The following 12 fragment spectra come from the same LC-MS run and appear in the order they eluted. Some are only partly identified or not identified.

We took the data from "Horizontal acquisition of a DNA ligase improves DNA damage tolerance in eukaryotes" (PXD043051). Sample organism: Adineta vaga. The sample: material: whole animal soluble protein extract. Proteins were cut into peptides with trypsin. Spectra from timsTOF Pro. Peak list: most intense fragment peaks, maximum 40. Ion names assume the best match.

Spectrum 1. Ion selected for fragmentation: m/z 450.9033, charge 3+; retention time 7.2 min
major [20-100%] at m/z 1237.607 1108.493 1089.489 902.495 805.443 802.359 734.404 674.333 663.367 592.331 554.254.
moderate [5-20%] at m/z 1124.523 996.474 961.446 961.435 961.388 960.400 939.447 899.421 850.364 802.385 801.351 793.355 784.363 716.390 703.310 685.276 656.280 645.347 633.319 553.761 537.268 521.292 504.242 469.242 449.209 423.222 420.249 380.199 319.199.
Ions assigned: 423.222 (y3), 537.268 (y4), 674.333 (y5), 802.385 (y6), 939.447 (y7), 996.474 (y8), 1124.523 (y9), 1237.607 (y10), 553.761 (y9-H2O++), 554.254 (y9-NH3++)
Peptide candidates:
#1 LLQGHQHNFEK (99%)
Calculated mass: 1349.6840 Da
Precursor error: +3.0 ppm
Explained intensity: 23%
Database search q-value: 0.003

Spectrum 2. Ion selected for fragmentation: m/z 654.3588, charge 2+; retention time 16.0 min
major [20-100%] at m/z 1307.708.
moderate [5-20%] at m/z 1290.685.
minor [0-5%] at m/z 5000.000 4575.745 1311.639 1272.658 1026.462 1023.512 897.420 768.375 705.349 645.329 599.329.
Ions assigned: 1023.512 (y8), 1307.708 (p)
Peptide candidates:
#1 KRYEEILNSR (60%)
#2 something unlisted (40%)

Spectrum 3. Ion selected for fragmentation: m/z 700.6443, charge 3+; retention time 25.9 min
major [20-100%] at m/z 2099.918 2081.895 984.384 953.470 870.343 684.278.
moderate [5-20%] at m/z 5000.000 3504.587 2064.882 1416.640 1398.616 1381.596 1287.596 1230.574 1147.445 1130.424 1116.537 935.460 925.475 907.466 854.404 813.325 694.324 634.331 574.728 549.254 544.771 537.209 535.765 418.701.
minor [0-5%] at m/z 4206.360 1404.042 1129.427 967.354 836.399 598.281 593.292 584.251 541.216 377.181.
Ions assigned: 377.181 (y3), 537.209 (y4), 684.278 (y5), 813.325 (y6), 870.343 (y7), 984.384 (y8), 1147.445 (y9), 854.404 (b8), 953.470 (b9), 1116.537 (b10), 1230.574 (b11), 1287.596 (b12), 1416.640 (b13), 967.354 (y8-NH3), 1129.427 (y9-H2O), 1130.424 (y9-NH3), 634.331 (b6-H2O), 836.399 (b8-H2O), 418.701 (b8-H2O++), 935.460 (b9-H2O), 1398.616 (b13-H2O), 925.475 (a9), 2099.918 (p)
Peptide candidates:
#1 EGSIKHDSVYNGEFC[Carbamidomethyl]DSR (90%)
Calculated mass: 2098.9014 Da
Precursor error: +4.6 ppm
Explained intensity: 71%
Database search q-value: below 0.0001

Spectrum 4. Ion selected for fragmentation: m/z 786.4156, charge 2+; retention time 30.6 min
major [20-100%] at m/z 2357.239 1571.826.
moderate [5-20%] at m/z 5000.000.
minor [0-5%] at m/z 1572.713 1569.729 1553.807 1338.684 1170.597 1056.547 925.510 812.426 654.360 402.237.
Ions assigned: 402.237 (y4), 654.360 (b6), 812.426 (b8), 925.510 (b9), 1056.547 (b10), 1170.597 (b11), 1338.684 (b13), 1571.826 (p)
Peptide candidates:
#1 RPITADSAIMNPASK (90%)
Calculated mass: 1570.8137 Da
Precursor error: +1.9 ppm
Explained intensity: 68%
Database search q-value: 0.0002

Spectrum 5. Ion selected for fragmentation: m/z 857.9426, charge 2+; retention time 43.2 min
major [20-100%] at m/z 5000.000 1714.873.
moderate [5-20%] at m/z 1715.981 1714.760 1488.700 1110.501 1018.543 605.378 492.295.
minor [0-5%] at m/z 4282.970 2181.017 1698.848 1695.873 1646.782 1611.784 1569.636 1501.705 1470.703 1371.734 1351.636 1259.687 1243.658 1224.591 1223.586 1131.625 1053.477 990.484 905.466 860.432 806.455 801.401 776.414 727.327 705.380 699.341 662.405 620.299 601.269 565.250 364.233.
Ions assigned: 1053.477 (y10), 1110.501 (y11), 1223.586 (y12), 1351.636 (y13), 1488.700 (y14), 801.401 (y15++), 364.233 (b3), 492.295 (b4), 605.378 (b5), 662.405 (b6), 806.455 (b8), 1470.703 (y14-H2O), 1714.873 (p), 1224.591 (y12 isotope)
Peptide candidates:
#1 ILHQIGGSSGLQSMMR (90%)
Calculated mass: 1713.8654 Da
Precursor error: +3.0 ppm
Explained intensity: 61%
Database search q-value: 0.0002

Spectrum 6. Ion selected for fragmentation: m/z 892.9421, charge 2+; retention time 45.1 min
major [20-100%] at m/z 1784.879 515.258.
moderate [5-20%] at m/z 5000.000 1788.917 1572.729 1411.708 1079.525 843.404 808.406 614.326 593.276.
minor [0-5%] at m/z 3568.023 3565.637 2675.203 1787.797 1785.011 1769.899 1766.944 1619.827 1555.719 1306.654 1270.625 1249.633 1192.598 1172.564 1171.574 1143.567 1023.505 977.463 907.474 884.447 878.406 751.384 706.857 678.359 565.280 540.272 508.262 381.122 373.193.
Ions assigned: 515.258 (y4), 614.326 (y5), 751.384 (y6), 808.406 (y7), 907.474 (y8), 1079.525 (y10), 540.272 (y10++), 1192.598 (y11), 1249.633 (y12), 706.857 (y13++), 1572.729 (y14), 843.404 (y15++), 373.193 (b3), 593.276 (b5), 878.406 (b8), 977.463 (b9), 1171.574 (b11), 1270.625 (b12), 1555.719 (y14-NH3), 565.280 (a5), 1143.567 (a11), 1784.879 (p), 381.122 (int C[Carbamidomethyl]YG)
Peptide candidates:
#1 VIC[Carbamidomethyl]YGIGDVGHVPQDR (99%)
Calculated mass: 1783.8676 Da
Precursor error: +1.2 ppm
Explained intensity: 78%
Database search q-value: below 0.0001

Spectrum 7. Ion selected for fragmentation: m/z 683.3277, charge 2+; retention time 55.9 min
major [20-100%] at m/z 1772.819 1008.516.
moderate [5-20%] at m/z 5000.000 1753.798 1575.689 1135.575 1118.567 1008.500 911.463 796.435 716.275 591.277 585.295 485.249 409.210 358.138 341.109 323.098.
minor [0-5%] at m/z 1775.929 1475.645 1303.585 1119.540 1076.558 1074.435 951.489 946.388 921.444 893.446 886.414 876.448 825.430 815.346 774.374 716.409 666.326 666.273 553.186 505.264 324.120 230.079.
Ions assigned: 485.249 (y3), 796.435 (y6), 911.463 (y7), 1008.516 (y8), 230.079 (b2), 358.138 (b3), 666.326 (y5-NH3), 893.446 (y7-H2O), 1118.567 (y9-H2O), 1119.540 (y9-NH3), 341.109 (b3-NH3), 553.186 (b5-NH3), 666.273 (b6-NH3)
Peptide candidates:
#1 DNQPDIPTFYR (99%)
Calculated mass: 1364.6361 Da
Precursor error: +3.5 ppm
Explained intensity: 58%
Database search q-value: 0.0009

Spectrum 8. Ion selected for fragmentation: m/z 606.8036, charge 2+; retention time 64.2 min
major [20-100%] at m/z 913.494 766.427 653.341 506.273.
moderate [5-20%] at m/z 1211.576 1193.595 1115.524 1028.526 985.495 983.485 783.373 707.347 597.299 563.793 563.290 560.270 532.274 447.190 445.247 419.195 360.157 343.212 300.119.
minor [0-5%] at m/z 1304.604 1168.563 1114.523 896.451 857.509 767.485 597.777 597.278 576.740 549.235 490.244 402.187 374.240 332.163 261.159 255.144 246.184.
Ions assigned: 343.212 (y3), 506.273 (y4), 653.341 (y5), 766.427 (y6), 913.494 (y7), 1028.526 (y8), 563.290 (y9++), 300.119 (b3), 447.190 (b4), 560.270 (b5), 707.347 (b6), 255.144 (y2-NH3), 419.195 (a4), 532.274 (a5), 261.159 (int FI), 332.163 (int YAP), 360.157 (int PDF), 783.373 (int PDFIFY)
Peptide candidates:
#1 SPDFIFYAPR (99%)
Calculated mass: 1211.5975 Da
Precursor error: -4.0 ppm
Explained intensity: 75%
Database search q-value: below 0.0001

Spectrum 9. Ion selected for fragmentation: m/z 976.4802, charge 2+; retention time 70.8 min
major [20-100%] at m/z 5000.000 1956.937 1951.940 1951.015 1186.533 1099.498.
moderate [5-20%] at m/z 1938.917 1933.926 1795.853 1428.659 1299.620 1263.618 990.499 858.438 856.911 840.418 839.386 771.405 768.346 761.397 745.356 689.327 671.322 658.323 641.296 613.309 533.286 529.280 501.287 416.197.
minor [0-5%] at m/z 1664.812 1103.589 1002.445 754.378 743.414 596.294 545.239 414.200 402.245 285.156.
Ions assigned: 402.245 (y4), 533.286 (y5), 761.397 (y7), 990.499 (y9), 1103.589 (y10), 1263.618 (y11), 1664.812 (y16), 1795.853 (y17), 689.327 (b8), 671.322 (b8-H2O), 1951.940 (p)
Peptide candidates:
#1 VGMGSGSIC[Carbamidomethyl]ITQEVMAVGR (90%)
Calculated mass: 1950.9325 Da
Precursor error: +6.8 ppm
Explained intensity: 30%
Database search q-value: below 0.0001

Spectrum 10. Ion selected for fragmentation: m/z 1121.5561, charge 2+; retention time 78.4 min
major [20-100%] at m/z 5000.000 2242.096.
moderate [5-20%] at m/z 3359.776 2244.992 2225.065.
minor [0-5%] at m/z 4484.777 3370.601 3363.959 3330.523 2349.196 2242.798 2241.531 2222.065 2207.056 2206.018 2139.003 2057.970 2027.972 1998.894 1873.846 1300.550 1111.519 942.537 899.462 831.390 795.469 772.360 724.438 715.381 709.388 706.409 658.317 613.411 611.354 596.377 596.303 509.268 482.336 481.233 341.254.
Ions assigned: 509.268 (y4), 596.303 (y5), 709.388 (y6), 1300.550 (y11), 1873.846 (y16), 2057.970 (y18), 482.336 (b5), 596.377 (b6), 724.438 (b7), 795.469 (b8), 942.537 (b9), 2242.096 (p)
Peptide candidates:
#1 LAAIINQAFDDSNC[Carbamidomethyl]LSSQFK (90%)
Calculated mass: 2241.0736 Da
Precursor error: +10.7 ppm
Explained intensity: 53%
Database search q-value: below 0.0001

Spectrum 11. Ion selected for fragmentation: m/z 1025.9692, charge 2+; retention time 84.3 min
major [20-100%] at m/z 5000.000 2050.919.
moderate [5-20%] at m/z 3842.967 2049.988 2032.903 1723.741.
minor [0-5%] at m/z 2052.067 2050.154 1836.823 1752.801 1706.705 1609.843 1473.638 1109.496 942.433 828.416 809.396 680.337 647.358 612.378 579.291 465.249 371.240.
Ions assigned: 647.358 (y5), 1109.496 (y9), 1723.741 (y14), 1836.823 (y15), 465.249 (b4), 579.291 (b5), 680.337 (b6), 942.433 (b8), 1706.705 (y14-NH3), 809.396 (b7-H2O), 2050.919 (p)
Peptide candidates:
#1 DVLHNTFDMTDDILMDR (90%)
Calculated mass: 2049.9136 Da
Precursor error: +5.0 ppm
Explained intensity: 61%
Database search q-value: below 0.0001

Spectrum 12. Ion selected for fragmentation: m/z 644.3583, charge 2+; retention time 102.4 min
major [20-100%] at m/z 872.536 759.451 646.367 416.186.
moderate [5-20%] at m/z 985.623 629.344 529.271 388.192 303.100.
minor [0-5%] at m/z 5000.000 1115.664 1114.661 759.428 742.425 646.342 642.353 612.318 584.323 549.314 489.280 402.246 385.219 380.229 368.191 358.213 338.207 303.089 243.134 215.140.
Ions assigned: 402.246 (y3), 549.314 (y4), 646.367 (y5), 759.451 (y6), 380.229 (y6++), 872.536 (y7), 985.623 (y8), 1114.661 (y9), 303.100 (b2), 416.186 (b3), 529.271 (b4), 642.353 (b5), 385.219 (y3-NH3), 629.344 (y5-NH3), 742.425 (y6-NH3), 388.192 (a3), 215.140 (int EI-CO), 243.134 (int EI), 358.213 (int LPF), 1115.664 (y9 isotope)
Peptide candidates:
#1 [Acetyl]-MEILLPFLNR (99%)
Calculated mass: 1286.7057 Da
Precursor error: -2.8 ppm
Explained intensity: 95%
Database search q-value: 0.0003